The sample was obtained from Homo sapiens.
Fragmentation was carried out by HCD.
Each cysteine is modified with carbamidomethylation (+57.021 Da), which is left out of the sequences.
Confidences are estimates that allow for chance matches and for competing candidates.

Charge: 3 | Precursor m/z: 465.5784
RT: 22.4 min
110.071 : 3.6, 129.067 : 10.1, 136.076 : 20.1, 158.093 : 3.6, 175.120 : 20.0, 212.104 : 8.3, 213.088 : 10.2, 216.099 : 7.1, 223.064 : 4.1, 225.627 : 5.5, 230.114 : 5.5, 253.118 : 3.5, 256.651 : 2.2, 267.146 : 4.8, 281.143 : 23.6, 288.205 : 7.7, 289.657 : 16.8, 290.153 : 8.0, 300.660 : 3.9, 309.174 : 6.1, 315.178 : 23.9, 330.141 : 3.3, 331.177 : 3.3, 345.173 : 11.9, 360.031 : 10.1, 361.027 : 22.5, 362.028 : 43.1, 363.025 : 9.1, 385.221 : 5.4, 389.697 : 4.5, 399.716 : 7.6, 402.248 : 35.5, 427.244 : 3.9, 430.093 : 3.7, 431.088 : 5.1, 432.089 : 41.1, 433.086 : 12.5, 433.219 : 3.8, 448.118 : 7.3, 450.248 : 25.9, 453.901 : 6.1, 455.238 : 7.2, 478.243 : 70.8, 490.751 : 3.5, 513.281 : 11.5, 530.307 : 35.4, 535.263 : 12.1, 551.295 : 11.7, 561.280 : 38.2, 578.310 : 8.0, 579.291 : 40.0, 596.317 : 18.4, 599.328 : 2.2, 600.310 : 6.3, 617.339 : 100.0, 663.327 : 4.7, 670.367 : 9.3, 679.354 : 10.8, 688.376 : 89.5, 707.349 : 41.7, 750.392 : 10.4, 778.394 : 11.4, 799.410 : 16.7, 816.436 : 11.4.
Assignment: RTGYTQASQNIR [0.99]
Modified residues: none; Precursor mass error: +5.1 ppm; Share of listed intensity explained: 73%; Bond coverage: 9 of 11; Measured neutral mass: 1393.713 Da; Stretches of unproven order: R1-G3
Identified fragments: immonium Y = 136.076, b3(2+) = 158.093, y1 = 175.120, internal TQ-H2O = 212.104, internal SQ = 216.099, internal TQ = 230.114, b5-H2O(2+) = 281.143, y2 = 288.205, b5(2+) = 290.153, y5-NH3(2+) = 300.660, y5(2+) = 309.174, b3 = 315.178, internal SQN = 330.141, b6-H2O(2+) = 345.173, y3-NH3 = 385.221, b7(2+) = 389.697, y7-H2O(2+) = 399.716, y3 = 402.248, b8(2+) = 433.219, a4 = 450.248, b4 = 478.243, y4-NH3 = 513.281, y4 = 530.307, a5 = 551.295, b5-H2O = 561.280, b5 = 579.291, y5-H2O = 599.328, y5-NH3 = 600.310, y5 = 617.339, y6-H2O = 670.367, a6 = 679.354, y6 = 688.376, b6 = 707.349, a7 = 750.392, b7 = 778.394, y7-NH3 = 799.410, y7 = 816.436